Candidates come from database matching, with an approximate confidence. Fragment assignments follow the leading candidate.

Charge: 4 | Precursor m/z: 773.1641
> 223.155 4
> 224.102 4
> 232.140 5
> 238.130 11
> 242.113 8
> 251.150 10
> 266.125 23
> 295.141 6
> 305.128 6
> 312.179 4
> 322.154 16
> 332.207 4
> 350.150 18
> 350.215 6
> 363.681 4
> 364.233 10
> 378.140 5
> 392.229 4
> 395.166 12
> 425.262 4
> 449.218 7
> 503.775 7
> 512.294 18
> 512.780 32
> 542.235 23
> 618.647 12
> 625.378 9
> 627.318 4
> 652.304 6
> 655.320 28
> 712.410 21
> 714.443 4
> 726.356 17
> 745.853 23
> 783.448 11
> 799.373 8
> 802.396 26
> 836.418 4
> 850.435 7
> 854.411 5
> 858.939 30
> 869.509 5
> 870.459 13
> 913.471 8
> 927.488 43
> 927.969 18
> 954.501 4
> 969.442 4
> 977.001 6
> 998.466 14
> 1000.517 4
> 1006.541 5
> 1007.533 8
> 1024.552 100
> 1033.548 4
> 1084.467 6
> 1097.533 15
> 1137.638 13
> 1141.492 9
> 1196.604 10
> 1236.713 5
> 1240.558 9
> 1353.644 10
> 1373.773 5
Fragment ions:
* 223.155 = internal IH-CO
* 224.102 = internal PGS-H2O
* 238.130 = a2
* 242.113 = internal PGS
* 251.150 = internal IH
* 266.125 = b2
* 312.179 = y2
* 363.681 = b6++
* 364.233 = internal IHL
* 392.229 = y7++
* 395.166 = b3
* 425.262 = y3
* 503.775 = y10-H2O++
* 512.294 = y4
* 512.780 = y10++
* 542.235 = b4
* 618.647 = b16+++
* 625.378 = y5
* 655.320 = b5
* 712.410 = y6
* 726.356 = b6
* 745.853 = b13++
* 783.448 = y7
* 802.396 = b14++
* 854.411 = b7
* 858.939 = b15++
* 969.442 = b8
* 977.001 = b17++
* 1006.541 = y10-H2O
* 1007.533 = y10-NH3
* 1024.552 = y10
* 1033.548 = b18++
* 1084.467 = b9
* 1137.638 = y11
* 1141.492 = b10
* 1236.713 = y12
* 1240.558 = b11
* 1353.644 = b12
* 1373.773 = y13
Rank 1: H[Carbamidomethyl]AEFLAQDDGVIHLLHVLPGSASLSLHR
Estimated probability: 40%
Competing matches: [Carbamidomethyl]-HAEFLAQDDGVIHLLHVLPGSASLSLHR 30%
Too few site-determining ions to place the modification firmly.

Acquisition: Sample species: Escherichia coli. Protein cleavage by trypsin. How were the spectra acquired? On Q Exactive, using HCD.